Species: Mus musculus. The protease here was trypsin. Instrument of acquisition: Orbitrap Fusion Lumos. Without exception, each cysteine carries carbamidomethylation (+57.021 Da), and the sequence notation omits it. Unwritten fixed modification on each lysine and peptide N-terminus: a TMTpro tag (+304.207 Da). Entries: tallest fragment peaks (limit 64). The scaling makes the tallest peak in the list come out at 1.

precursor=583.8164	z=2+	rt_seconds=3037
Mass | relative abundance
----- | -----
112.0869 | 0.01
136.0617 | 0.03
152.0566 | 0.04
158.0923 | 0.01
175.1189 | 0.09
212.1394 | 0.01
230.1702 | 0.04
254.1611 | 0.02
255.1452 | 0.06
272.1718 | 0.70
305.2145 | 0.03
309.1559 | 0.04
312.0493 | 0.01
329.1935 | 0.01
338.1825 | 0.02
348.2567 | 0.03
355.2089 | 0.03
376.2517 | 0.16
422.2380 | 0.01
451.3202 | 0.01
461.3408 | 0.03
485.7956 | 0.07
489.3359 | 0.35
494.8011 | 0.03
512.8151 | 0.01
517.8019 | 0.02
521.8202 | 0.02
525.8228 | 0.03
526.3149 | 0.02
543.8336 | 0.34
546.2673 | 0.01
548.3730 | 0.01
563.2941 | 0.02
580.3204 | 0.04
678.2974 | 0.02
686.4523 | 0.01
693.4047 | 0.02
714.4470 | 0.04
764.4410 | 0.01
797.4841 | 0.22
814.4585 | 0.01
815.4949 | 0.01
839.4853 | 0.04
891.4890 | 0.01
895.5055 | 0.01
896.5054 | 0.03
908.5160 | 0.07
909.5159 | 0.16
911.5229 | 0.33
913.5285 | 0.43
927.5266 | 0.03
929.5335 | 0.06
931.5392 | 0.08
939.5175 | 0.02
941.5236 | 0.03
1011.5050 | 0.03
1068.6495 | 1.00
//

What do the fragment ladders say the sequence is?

The neutral mass of the precursor (m/z 583.8164, 2+) is 1165.618 Da.

Reading from the C-terminal end, the y series starts at water plus a proton (19.018):
y1 175.1189: +156.1011 = R
y2 272.1718: +97.0529 = P
y? 678.2974: +406.1256 = an unread stretch
Interval from the last y ion to the full peptide (MH+): 488.33 = a gap that may be A + L/I, after taking off the terminal +304.21 (this step gives no order)

Beginning at a proton (1.007), read the b ions from the N-terminus:
b1 376.2517: +375.2444 = A with the terminal +304.21
b2 489.3359: +113.0842 = L/I
b4 714.4470: +225.1111 = a gap that may be P + Q (this step gives no order)
End of the b ladder to MH+ - H2O: 434.17 = an unread stretch

b 714.4470 plus y 272.1718 differs from the neutral mass plus two protons by 181.01 = T(+79.97)

What the steps support is AL<gap 225.1111>T[Phospho]PR; they leave the rest open. Each L may be isoleucine.

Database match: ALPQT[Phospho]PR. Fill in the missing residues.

Gap 225.1111 -> PQ (225.111)
Whole peptide: calculated 1165.618 Da, measured 1165.618.

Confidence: near certain, 99%
Peak labels: immonium R-17 (112.0869), y1-17 (158.0923), y1 (175.1189), y2-18 (254.1611), y2-17 (255.1452), y2 (272.1718), whole tag (305.2145), a1 (348.2567), y3-98 (355.2089), b1 (376.2517), a2 (461.3408), b2 (489.3359), y5-98 (580.3204), y5 (678.2974), a4 (686.4523), y6-98 (693.4047), b4 (714.4470), b5-98 (797.4841)